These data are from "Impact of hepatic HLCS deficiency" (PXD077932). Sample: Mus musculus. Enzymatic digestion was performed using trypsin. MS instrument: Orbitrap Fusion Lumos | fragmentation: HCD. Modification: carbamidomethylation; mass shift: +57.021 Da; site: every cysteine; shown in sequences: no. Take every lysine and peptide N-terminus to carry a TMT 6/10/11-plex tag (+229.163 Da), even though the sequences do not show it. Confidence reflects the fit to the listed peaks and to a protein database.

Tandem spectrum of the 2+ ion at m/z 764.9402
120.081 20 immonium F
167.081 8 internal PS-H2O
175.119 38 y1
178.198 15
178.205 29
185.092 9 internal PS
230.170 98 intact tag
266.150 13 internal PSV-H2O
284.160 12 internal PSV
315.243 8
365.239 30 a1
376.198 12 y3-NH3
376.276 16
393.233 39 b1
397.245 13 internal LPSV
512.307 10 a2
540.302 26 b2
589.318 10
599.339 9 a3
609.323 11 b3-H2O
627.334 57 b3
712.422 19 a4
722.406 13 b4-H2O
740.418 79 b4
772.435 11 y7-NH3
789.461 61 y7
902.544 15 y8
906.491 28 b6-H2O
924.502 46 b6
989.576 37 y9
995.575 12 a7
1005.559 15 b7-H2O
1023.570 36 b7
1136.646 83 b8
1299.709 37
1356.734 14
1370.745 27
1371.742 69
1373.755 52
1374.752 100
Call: YFSLPSVIFAR
Match confidence: 0.99
Modifications: only the fixed ones; Error: +0.4 ppm; Backbone bonds with an ion: 8 of 10; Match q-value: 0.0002; Protein match: UDP-glucuronosyltransferase 1A9 (Ugt1a9, Q62452); Position in protein: 158-168; Protein's organism: Mus musculus; Neutral mass: 1527.866 Da